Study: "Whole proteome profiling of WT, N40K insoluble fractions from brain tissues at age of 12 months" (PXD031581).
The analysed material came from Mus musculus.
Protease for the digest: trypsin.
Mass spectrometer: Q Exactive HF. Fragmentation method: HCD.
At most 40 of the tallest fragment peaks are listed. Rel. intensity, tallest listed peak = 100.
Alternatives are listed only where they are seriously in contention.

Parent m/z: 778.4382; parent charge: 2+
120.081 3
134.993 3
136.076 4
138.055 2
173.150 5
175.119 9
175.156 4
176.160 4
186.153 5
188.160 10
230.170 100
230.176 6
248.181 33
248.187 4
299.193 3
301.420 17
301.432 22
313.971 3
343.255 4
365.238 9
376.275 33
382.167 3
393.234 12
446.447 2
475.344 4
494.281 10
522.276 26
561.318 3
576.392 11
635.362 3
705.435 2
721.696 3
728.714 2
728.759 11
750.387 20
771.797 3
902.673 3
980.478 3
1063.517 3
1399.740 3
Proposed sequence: [+229.1629]-YELDTETVK[+229.1629]
Reliability: 99%
Modified residues: a TMT 6/10/11-plex tag on the N-terminus and a TMT 6/10/11-plex tag on K9
Elemental formula: C64[13C]8H116N12[15N]2O23
Share of listed intensity explained: 59%
Bond coverage: 8 of 8
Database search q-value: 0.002
Measured neutral mass: 1554.862 Da
Assignments: 136.076 is imm. Y | 230.170 is tag ion | 365.238 is a1 | 376.275 is y1 | 393.234 is b1 | 475.344 is y2 | 494.281 is a2 | 522.276 is b2 | 576.392 is y3 | 635.362 is b3 | 705.435 is y4 | 750.387 is b4 | 980.478 is b6 | 1063.517 is b7-H2O